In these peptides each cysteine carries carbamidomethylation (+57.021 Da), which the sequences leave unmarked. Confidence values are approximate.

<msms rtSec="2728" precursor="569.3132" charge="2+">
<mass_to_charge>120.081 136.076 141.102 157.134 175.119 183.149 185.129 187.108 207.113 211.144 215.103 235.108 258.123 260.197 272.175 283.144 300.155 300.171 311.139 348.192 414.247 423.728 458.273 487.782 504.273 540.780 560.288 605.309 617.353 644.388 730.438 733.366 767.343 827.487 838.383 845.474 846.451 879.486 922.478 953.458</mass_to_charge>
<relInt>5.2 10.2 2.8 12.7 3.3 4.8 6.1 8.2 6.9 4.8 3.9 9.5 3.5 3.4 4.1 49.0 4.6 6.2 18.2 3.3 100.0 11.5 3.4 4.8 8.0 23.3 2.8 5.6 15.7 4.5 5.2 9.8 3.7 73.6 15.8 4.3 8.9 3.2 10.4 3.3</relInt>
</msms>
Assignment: YFPIIDELK - 99%
Modifications: none
Molecular formula: C56H84N10O15
Theoretical neutral mass: 1136.6118 Da
Error: +0.1 ppm
Cleavages seen: 5 of 8
Residues the ladder does not order: I5-E7, L8-K9
Peaks accounted for: 120.081 immonium F | 136.076 immonium Y | 183.149 int. PI-CO | 211.144 int. PI | 260.197 y2 | 283.144 a2 | 300.171 y5-H2O^2 | 311.139 b2 | 414.247 y7^2 | 487.782 y8^2 | 617.353 y5 | 730.438 y6 | 827.487 y7

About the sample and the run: Experimental condition: run type: standard. Fragmentation type: HCD. Sample: chemically synthesised peptides.